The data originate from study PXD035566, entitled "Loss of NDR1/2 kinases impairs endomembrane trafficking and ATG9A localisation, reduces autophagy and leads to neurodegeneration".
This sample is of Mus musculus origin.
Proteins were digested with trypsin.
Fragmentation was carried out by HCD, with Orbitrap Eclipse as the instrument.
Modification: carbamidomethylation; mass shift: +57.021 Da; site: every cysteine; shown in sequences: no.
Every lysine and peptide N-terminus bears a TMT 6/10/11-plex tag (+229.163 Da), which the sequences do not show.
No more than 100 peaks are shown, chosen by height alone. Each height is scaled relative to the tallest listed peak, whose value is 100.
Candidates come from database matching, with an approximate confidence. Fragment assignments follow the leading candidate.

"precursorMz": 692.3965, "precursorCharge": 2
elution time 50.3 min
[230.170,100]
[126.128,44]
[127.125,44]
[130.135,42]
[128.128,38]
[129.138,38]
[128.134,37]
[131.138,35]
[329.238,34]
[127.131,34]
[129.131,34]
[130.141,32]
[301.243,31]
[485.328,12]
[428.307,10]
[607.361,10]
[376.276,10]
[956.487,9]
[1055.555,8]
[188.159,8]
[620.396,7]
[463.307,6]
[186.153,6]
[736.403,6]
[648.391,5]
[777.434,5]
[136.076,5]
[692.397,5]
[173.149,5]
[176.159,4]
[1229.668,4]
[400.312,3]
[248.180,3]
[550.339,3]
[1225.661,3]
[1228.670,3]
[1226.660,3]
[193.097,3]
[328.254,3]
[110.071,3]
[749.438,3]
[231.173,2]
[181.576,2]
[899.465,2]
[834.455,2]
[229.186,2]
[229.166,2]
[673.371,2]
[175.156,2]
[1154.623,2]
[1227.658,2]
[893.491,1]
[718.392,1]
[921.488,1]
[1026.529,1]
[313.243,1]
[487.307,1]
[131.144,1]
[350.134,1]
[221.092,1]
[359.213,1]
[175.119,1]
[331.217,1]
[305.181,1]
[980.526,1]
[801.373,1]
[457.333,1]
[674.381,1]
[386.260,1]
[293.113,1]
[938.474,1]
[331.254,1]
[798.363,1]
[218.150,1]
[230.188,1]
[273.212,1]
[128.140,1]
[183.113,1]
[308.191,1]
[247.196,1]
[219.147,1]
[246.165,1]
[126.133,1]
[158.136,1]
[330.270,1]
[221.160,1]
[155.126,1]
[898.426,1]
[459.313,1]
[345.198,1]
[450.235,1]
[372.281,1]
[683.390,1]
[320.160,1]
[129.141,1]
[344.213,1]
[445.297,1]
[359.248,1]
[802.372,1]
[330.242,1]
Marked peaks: y1 = 376.276, y2 = 463.307, y3 = 550.339, y4 = 607.361, y5 = 736.403, y6 = 899.465, y6++ = 450.235, y7 = 956.487, y8 = 1055.555, b1 = 329.238, b2 = 428.307, b3 = 485.328, b4 = 648.391, b5 = 777.434, b6 = 834.455, b7 = 921.488, y1-NH3 = 359.248, y2-H2O = 445.297, y5-H2O = 718.392, y7-H2O = 938.474, a1 = 301.243, a2 = 400.312, a3 = 457.333, a4 = 620.396, a5 = 749.438, a7 = 893.491, prec-H2O++ = 683.390, prec++ = 692.397, int GY-CO = 193.097, int GY = 221.092, int YE = 293.113, int VGY = 320.160, int GYE = 350.134, imm Y = 136.076, intact tag = 230.170, tag reporter = 126.128, tag reporter = 126.133, tag reporter = 127.125, tag reporter = 127.131, tag reporter = 128.128, tag reporter = 128.134, tag reporter = 128.140, tag reporter = 129.131, tag reporter = 129.138, tag reporter = 129.141, tag reporter = 130.135, tag reporter = 130.141, tag reporter = 131.138, tag reporter = 131.144, intact tag isotope = 231.173, b1 isotope = 330.242
Candidate: VVGYEGSSK
Estimated confidence: 0.99
Formula: C56[13C]8H104N12[15N]2O19
Calculated monoisotopic mass: 1382.7811 Da
Precursor mass error: -1.9 ppm
Intensity explained: 89%
Bond coverage: 8 of 8
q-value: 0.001
Observed mass: 1382.778 Da
Residues whose order the peaks leave open: none